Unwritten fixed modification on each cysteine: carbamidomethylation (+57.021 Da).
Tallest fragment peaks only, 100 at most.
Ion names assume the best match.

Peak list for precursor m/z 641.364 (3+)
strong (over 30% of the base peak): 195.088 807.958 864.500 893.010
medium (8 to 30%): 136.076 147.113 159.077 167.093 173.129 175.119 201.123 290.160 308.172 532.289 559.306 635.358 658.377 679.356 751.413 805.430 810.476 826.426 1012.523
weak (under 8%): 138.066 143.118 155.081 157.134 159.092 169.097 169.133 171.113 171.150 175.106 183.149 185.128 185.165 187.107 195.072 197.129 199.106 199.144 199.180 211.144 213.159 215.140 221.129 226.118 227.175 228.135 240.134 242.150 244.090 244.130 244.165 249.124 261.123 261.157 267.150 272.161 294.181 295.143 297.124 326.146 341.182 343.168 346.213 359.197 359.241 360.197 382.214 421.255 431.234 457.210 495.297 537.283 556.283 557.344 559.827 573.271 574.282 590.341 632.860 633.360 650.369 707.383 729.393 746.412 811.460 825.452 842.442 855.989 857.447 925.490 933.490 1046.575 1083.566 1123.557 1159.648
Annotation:
893.010	y16^2
195.088	b2
807.958	y14^2
864.500	y15^2
658.377	y11^2
175.119	y1
751.413	y13^2
290.160	b3-H2O
308.172	b3
167.093	a2
635.358	parent-H2O^3
805.430	y7
185.128	internal IA
933.490	y8
143.118	internal GL-CO
157.134	internal IA-CO
421.255	b4
431.234	y4
1046.575	y9
171.113	internal GL
707.383	y12-NH3^2
228.135	internal VQ
360.197	y3
1159.648	y10
633.360	b11^2 iso1
632.860	b11^2
343.168	y3-NH3
855.989	y15-NH3^2
495.297	b9^2
227.175	internal LI
199.180	internal LI-CO
382.214	b7^2
242.150	internal LQ
Rank 1: HGLIADRLLQFVQANAR
How sure: very high
Not ruled out: nothing close
Modified residues: none
Elemental formula: C85H140N28O23
Calculated monoisotopic mass: 1921.0646 Da
Matched intensity: 56%
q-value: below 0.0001

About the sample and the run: Sample origin: Myxococcus xanthus DK 1622. The peptides result from digestion with trypsin. Run on Q Exactive.